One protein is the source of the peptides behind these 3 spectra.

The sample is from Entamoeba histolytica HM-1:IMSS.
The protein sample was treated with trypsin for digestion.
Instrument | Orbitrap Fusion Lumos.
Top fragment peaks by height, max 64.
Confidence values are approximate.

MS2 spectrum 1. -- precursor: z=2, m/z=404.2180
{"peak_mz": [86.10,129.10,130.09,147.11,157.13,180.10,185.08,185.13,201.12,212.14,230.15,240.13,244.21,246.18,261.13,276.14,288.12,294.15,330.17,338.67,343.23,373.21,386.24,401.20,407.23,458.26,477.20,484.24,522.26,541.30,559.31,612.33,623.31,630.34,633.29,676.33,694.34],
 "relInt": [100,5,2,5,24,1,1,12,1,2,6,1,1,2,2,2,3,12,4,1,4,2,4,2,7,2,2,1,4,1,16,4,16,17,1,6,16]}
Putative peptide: IATDIM[+15.9949]K
Match confidence: firm, 99%
Annotated peaks:
  86.10 L/I immonium
  129.10 y1-H2O
  130.09 y1-NH3
  147.11 y1
  157.13 a2
  185.13 b2
  230.15 y2-CH4SO
  261.13 internal-IM[+15.9949]
  276.14 y2-H2O
  288.12 internal-ATD
  294.15 y2
  330.17 internal-TDI
  338.67 y6-H2O(2+)
  343.23 y3-CH4SO
  373.21 a4
  401.20 b4
  407.23 y3
  458.26 y4-CH4SO
  477.20 internal-TDIM[+15.9949]
  522.26 y4
  559.31 y5-CH4SO
  623.31 y5
  630.34 y6-CH4SO
  676.33 y6-H2O
  694.34 y6

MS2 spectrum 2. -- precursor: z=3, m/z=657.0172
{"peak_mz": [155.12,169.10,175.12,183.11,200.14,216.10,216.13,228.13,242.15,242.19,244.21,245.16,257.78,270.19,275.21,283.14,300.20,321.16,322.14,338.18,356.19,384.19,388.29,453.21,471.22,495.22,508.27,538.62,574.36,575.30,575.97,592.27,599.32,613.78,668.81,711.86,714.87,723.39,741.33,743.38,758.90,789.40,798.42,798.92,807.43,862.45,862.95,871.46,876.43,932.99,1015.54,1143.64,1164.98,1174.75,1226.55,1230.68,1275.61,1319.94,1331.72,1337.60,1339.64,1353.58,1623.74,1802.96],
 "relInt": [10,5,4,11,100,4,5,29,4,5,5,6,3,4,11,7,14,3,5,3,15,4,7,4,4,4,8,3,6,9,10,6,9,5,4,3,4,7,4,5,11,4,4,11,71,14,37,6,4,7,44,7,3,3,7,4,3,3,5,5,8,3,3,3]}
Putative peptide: NIQPANTSKPSEQADLKK
Match confidence: firm, 99%
Annotated peaks:
  169.10 internal-PA
  200.14 a2
  216.10 internal-NT
  216.13 internal-SK
  228.13 b2
  242.15 internal-IQ
  242.19 internal-LK
  275.21 y2
  283.14 internal-PAN
  338.18 b3-H2O
  356.19 b3
  384.19 internal-PANT
  388.29 y3
  471.22 internal-PANTS
  508.27 y9(2+)
  538.62 y15(3+)
  574.36 y5
  599.32 internal-PANTSK
  714.87 y13-NH3(2+)
  723.39 y13(2+)
  758.90 y14(2+)
  798.42 y15-H2O(2+)
  798.92 y15-NH3(2+)
  807.43 y15(2+)
  862.45 y16-H2O(2+)
  862.95 y16-NH3(2+)
  871.46 y16(2+)
  1015.54 y9
  1143.64 y10
  1230.68 y11
  1331.72 y12

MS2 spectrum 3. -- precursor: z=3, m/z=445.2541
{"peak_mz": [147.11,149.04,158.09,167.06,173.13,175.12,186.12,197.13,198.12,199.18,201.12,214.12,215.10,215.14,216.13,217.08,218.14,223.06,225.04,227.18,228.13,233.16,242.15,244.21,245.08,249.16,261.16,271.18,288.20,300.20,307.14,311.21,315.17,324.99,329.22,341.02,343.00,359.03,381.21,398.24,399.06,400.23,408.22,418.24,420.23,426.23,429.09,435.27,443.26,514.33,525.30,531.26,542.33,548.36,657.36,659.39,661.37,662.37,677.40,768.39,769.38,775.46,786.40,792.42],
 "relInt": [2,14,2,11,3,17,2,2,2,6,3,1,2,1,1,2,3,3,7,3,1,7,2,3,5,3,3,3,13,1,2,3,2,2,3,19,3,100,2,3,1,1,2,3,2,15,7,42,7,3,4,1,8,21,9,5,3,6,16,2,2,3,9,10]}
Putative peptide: KSLNVDELFIR
Match confidence: firm, 99%
Annotated peaks:
  158.09 y1-NH3
  173.13 internal-SL-CO
  175.12 y1
  186.12 internal-NV-CO
  198.12 b2-H2O
  201.12 internal-SL
  214.12 internal-NV
  215.10 internal-VD
  216.13 b2
  217.08 internal-DE-CO
  218.14 y3(2+)
  228.13 internal-LN
  233.16 internal-LF-CO
  245.08 internal-DE
  261.16 internal-LF
  271.18 y2-NH3
  288.20 y2
  311.21 b3-H2O
  315.17 internal-SLN
  329.22 b3
  418.24 y3-NH3
  426.23 b4-NH3
  435.27 y3
  443.26 b4
  514.33 a5
  525.30 b5-NH3
  542.33 b5
  548.36 y4
  657.36 b6
  659.39 y5-H2O
  677.40 y5
  768.39 b7-H2O
  769.38 b7-NH3
  786.40 b7
  792.42 y6

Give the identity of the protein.
Rab family GTPase (EHI_108610, A0A8U0WPG2).

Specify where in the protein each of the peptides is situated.
KSLNVDELFIR (154-164), IATDIMK (165-171), NIQPANTSKPSEQADLKK (172-189).

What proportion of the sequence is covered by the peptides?
The covered part amounts to 36 of 205 residues (18%).